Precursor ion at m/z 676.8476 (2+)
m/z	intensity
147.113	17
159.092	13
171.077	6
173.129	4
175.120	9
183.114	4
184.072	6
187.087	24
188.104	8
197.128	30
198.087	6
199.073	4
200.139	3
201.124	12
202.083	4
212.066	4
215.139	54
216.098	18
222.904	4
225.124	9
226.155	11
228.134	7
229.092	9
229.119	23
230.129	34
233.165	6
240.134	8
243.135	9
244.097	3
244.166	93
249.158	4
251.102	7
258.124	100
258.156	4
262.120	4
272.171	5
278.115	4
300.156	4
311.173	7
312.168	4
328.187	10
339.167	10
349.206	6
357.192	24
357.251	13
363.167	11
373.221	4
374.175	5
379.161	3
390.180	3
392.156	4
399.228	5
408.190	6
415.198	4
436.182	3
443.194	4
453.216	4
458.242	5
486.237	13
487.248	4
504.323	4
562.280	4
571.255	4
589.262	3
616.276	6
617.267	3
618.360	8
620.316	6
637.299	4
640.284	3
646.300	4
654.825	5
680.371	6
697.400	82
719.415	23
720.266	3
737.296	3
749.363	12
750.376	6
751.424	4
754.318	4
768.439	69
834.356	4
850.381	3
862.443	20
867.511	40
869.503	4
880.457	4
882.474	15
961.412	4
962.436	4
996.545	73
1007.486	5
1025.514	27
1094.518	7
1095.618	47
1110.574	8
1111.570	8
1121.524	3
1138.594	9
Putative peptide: ELNNYTNFLPK
Confidence: confident, 99%
Also possible: none close
Molecular formula: C62H93N15O19; Calculated monoisotopic mass: 1351.6772 Da; Precursor error: +2.5 ppm; Bond coverage: 8 of 10; Residues the ladder does not order: E1-L2
Marked peaks: 147.113 is y1; 215.139 is a2; 225.124 is b2-H2O; 226.155 is y2-H2O; 243.135 is b2; 244.166 is y2; 339.167 is b3-H2O; 357.251 is y3; 363.167 is internal-TNF; 379.161 is internal-NYT; 392.156 is internal-NNY; 453.216 is b4-H2O; 504.323 is y4; 616.276 is b5-H2O; 617.267 is b5-NH3; 618.360 is y5; 719.415 is y6; 882.474 is y7; 1110.574 is y9; 1111.570 is y9 M+1
Another precursor seems to contribute: AWVEVAPLNTPR (2+, m/z 676.87): 175.120 is y1; 258.124 is b2; 272.171 is y2; 357.192 is b3; 373.221 is y3; 486.237 is b4; 697.400 is y6; 768.439 is y7; 867.511 is y8; 996.545 is y9; 1095.618 is y10

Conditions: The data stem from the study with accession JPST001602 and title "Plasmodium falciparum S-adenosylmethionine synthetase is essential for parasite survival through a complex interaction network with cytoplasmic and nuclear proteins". The proteins were cleaved with trypsin. For these spectra the fragmentation method was HCD.